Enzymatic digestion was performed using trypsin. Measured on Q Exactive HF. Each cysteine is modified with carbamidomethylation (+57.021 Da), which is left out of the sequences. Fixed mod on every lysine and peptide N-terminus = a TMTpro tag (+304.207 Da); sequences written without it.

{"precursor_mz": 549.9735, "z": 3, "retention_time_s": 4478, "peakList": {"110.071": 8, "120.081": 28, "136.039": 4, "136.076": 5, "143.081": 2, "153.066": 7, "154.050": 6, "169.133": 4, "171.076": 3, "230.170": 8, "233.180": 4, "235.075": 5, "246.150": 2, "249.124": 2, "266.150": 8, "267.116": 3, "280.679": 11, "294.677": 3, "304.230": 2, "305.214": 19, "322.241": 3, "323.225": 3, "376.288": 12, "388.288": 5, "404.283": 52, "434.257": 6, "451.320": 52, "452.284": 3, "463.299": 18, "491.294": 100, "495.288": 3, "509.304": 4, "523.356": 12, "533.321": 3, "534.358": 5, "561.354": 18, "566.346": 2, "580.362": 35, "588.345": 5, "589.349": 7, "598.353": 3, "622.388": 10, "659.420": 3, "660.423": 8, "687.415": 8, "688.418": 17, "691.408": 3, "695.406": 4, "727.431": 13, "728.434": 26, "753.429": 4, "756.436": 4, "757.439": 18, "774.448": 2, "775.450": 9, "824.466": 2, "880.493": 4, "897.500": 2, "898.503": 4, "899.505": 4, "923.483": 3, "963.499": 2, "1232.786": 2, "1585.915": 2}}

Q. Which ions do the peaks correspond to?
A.
- 451.32: y_1
- 580.36: y_2
- 727.43: y_3
- 491.29: b_1
- 588.35: b_2
- 687.42: b_3
- 774.45: b_4
- 897.50: y_5-CH4SO
- 756.44: b_4-H2O
- 463.30: a_1
- 659.42: a_3
- 235.08: internal-SM[Oxidation]
- 120.08: imm F
- 305.21: cleaved tag

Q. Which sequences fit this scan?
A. WPVSM[Oxidation]FEK
Probability correct: 0.99

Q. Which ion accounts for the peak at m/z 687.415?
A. m/z 687.415 is due to b_3, that is, the first 3 residues (WPV), charge 1+.